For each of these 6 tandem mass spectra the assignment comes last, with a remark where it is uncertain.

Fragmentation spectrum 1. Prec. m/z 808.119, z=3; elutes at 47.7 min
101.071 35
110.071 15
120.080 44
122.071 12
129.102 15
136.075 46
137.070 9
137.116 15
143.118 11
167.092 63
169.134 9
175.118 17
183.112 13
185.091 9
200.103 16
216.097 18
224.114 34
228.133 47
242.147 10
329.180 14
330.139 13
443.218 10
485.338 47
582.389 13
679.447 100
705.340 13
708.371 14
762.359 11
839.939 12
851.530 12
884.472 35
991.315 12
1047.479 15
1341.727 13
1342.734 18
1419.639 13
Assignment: INSQLVAQQVAQQYATPPPPK[Label:13C(6)15N(2)]K[Label:13C(6)15N(2)], good
PTMs: a heavy SILAC label on K21 and a heavy SILAC label on K22 | Chemical formula: C96[13C]12H176N26[15N]4O32 | Calculated mass: 2421.3351 Da | Intensity explained: 58% | Order not fixed by the main ion series: I1-N2, S3-Q4, L5-V6, A7-V10, A11-Y14, A15-T16, P19-K22
Marked peaks:
485.338: y4
582.389: y5 +P
679.447: y6 +P
851.530: y8 +AT
1341.727: y12
884.472: y16^2
228.133: b2 +IN
443.218: b4 +SQ
137.116: y1-H2O
200.103: internal AQ
216.097: internal SQ
242.147: internal QL
329.180: internal SQL
330.139: internal NSQ
101.071: imm. Q
136.075: imm. Y
1342.734: y12 iso1

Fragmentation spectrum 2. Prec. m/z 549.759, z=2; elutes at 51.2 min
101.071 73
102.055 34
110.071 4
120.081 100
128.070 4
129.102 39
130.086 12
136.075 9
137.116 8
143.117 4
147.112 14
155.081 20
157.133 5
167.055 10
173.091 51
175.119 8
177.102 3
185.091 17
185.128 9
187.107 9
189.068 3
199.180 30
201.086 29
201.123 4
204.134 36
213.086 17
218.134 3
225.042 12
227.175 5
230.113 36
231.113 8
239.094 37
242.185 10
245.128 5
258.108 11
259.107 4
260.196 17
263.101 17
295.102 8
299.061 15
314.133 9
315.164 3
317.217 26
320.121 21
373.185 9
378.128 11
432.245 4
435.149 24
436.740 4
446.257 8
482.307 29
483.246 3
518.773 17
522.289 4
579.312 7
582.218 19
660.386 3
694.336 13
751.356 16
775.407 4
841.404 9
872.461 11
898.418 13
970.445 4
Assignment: AEFGDFD[Carbamidomethyl]IK, fair; AEFGD[Carbamidomethyl]FDIK, speculative
The site of the modification is ambiguous.
Marked peaks, assuming the first:
147.112: y1 +K
260.196: y2 +I
432.245: y3 +D[Carbamidomethyl]
579.312: y4 +F
694.336: y5 +D
751.356: y6 +G
898.418: y7 +F
201.086: b2 +AE
129.102: y1-H2O
130.086: y1-NH3
242.185: y2-H2O
173.091: a2
320.121: internal FGD
435.149: internal DFD[Carbamidomethyl]
102.055: imm. E
120.081: imm. F

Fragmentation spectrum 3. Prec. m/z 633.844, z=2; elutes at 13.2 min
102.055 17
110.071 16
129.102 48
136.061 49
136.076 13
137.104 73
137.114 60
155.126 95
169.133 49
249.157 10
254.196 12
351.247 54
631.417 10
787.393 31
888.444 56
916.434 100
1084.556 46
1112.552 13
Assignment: LYR[Label:13C(6)15N(4)]ETNEPVK[Label:13C(6)15N(2)], good
PTMs: a heavy SILAC label on R3 and a heavy SILAC label on K10 | Chemical formula: C43[13C]12H89N9[15N]6O18 | Calculated mass: 1265.6735 Da | Intensity explained: 67% | Order not fixed by the main ion series: L1-N6
Marked peaks:
155.126: y1 +K[Label:13C(6)15N(2)]
254.196: y2 +V
351.247: y3 +P
787.393: b6
916.434: b7 +E
1112.552: b9 +PV
137.114: y1-H2O
249.157: a2
888.444: a7
1084.556: a9
102.055: imm. E
136.076: imm. Y

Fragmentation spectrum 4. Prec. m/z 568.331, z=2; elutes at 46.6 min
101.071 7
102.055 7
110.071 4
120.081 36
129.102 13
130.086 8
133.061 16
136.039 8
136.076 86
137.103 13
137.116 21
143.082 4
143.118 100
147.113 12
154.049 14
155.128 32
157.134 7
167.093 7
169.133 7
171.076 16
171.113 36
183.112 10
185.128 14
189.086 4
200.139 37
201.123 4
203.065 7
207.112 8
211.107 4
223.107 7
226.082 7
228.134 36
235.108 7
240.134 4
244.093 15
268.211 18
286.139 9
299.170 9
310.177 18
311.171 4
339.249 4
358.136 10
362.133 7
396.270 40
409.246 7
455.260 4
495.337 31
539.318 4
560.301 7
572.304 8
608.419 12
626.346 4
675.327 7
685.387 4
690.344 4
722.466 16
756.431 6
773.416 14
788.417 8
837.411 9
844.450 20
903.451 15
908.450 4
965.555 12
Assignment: GLDQNIVGAIK[Label:13C(6)15N(2)], firm
PTMs: a heavy SILAC label on K11 | Chemical formula: C43[13C]6H86N12[15N]2O16 | Calculated mass: 1134.6488 Da | Intensity explained: 42% | Order not fixed by the main ion series: G1-L2
Marked peaks:
155.128: y1 +K[Label:13C(6)15N(2)]
268.211: y2 +I
339.249: y3 +A
396.270: y4 +G
495.337: y5 +V
608.419: y6 +I
722.466: y7 +N
965.555: y9 +DQ
171.113: b2 +GL
286.139: b3 +D
137.116: y1-H2O
143.118: a2
228.134: internal VGA
358.136: internal DQN
455.260: internal QNIV
101.071: imm. Q

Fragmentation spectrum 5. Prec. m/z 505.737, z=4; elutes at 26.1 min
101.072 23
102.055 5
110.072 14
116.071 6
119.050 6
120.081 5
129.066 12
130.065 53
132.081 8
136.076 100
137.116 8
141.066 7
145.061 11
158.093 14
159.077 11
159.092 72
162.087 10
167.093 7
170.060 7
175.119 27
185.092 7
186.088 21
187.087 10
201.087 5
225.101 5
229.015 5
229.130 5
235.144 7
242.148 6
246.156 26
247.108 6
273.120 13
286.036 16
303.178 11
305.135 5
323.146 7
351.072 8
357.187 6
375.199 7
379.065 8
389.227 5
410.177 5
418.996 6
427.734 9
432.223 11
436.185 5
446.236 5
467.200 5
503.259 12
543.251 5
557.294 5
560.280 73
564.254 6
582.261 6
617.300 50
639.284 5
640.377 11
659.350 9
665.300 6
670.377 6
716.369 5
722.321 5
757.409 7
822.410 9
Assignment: NAHSATTWSGQYVGGAE[Carbamidomethyl]AR, speculative; NAH[Carbamidomethyl]SATTWSGQYVGGAEAR, speculative
The site of the modification is ambiguous.
Marked peaks, assuming the first:
175.119: y1 +R
246.156: y2 +A
432.223: y3 +E[Carbamidomethyl]
503.259: y4 +A
560.280: y5 +G
617.300: y6 +G
716.369: y7 +V
186.088: b2 +NA
323.146: b3 +H
410.177: b4 +S
582.261: b6 +AT
229.130: y2-NH3
543.251: y5-NH3
305.135: b3-H2O
564.254: b6-H2O
665.300: b7-H2O
722.321: b14-NH3^2
158.093: a2
129.066: internal GA
141.066: internal SA-H2O
145.061: internal SG
159.077: internal SA
225.101: internal HS
273.120: internal SGQ
436.185: internal SGQY
101.072: imm. Q
110.072: imm. H
136.076: imm. Y
159.092: imm. W

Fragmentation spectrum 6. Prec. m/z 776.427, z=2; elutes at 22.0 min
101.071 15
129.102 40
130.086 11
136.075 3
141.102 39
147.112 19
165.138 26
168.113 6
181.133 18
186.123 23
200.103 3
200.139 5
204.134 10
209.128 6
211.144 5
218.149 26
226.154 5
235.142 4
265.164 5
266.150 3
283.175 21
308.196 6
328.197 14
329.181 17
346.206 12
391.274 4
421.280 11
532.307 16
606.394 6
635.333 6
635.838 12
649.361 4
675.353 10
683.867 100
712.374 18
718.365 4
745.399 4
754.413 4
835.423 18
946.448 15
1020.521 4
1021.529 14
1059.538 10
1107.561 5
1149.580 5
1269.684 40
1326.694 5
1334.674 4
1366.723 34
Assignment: [Carbamidomethyl]-KPPLLNNADSVQAK, tentative; K[Carbamidomethyl]PPLLNNADSVQAK, speculative
The site of the modification is ambiguous.
Marked peaks, assuming the first:
147.112: y1 +K
218.149: y2 +A
346.206: y3 +Q
532.307: y5 +SV
718.365: y7 +AD
946.448: y9 +NN
1059.538: y10 +L
1269.684: y12 +PL
635.333: y12^2
1366.723: y13 +P
683.867: y13^2
186.123: b1 +[Carbamidomethyl]-K
283.175: b2 +P
606.394: b5 +PLL
1107.561: b10
129.102: y1-H2O
130.086: y1-NH3
200.139: y2-H2O
328.197: y3-H2O
329.181: y3-NH3
675.353: y13-NH3^2
265.164: b2-H2O
266.150: b2-NH3
200.103: internal QA
211.144: internal PL
308.196: internal PPL
421.280: internal PPLL
649.361: internal PPLLNN
101.071: imm. Q

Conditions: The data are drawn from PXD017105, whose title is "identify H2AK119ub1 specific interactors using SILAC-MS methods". Sample species: Homo sapiens. Enzyme: trypsin. Spectra were recorded on Q Exactive using HCD fragmentation.